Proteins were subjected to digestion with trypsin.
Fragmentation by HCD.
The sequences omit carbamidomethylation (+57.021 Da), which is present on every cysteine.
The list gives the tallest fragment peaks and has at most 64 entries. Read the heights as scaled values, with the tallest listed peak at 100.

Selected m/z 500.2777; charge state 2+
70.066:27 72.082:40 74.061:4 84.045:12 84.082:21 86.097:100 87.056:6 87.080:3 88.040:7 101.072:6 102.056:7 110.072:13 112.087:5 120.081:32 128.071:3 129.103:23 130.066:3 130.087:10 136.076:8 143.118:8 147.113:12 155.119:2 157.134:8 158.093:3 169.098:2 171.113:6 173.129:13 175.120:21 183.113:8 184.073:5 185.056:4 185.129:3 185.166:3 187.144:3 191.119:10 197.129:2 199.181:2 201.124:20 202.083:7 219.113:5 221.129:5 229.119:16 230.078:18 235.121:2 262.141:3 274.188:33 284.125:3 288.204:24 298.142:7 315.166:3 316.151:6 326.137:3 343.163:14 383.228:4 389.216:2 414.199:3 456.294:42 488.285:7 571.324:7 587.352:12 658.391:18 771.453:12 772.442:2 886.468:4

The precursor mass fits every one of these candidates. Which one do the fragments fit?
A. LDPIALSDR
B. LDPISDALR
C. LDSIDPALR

C

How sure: confident
Fragment ions: y1 +R = 175.12, y2 +L = 288.20, y4 +PA = 456.29, y5 +D = 571.32, y8 +DSI = 886.47, b2 +LD = 229.12, b3 +S = 316.15, y1-NH3 = 158.09, b3-H2O = 298.14, a2 = 201.12, DPA internal = 284.13, P immonium = 70.07, L/I immonium = 86.10, D immonium = 88.04, R-NH3 immonium = 112.09
Looks chimeric with: NDLAVVDVR (2+, m/z 500.77): b2 = 230.08, y2 = 274.19, b3 = 343.16, y3 = 389.22, b4 = 414.20, y4 = 488.29, y5 = 587.35, y6 = 658.39